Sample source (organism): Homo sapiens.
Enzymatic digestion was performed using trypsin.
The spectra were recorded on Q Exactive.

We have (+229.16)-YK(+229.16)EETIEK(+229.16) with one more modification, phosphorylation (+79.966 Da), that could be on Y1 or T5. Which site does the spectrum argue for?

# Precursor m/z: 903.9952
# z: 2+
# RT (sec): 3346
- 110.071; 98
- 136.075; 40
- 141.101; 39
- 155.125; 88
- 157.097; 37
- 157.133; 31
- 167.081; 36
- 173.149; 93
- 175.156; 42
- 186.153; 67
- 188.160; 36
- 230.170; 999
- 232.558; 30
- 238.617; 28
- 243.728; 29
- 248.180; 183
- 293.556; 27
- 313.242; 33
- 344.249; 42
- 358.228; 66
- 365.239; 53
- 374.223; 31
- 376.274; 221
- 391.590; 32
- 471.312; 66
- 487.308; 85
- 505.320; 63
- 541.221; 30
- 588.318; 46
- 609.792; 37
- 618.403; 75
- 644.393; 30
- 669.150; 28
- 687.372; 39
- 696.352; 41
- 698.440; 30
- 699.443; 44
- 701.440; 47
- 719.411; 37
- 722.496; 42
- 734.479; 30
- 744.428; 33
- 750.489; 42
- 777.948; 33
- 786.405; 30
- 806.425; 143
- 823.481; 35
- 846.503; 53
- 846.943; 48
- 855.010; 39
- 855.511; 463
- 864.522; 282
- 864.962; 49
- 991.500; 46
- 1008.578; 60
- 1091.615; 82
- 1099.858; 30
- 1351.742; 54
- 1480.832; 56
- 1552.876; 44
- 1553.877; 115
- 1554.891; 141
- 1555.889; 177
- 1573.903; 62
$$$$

Site = T5; peptide = (+229.16)-YK(+229.16)EET(+79.97)IEK(+229.16). With the modification on T5 there is a fit to b2 at 750.489 and b4 at 1008.578; with it on Y1 there is not.

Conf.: 99%
Assigned peaks: tag ion at 230.170; y1 at 376.274; y2-H2O at 487.308; b5-H3PO4 at 1091.615; y3 at 618.403; y2 at 505.320; b4 at 1008.578; a1 at 365.239; y4-H3PO4 at 701.440; b2 at 750.489; a2 at 722.496; Y immonium at 136.075; precursor-H3PO4^2+ at 855.010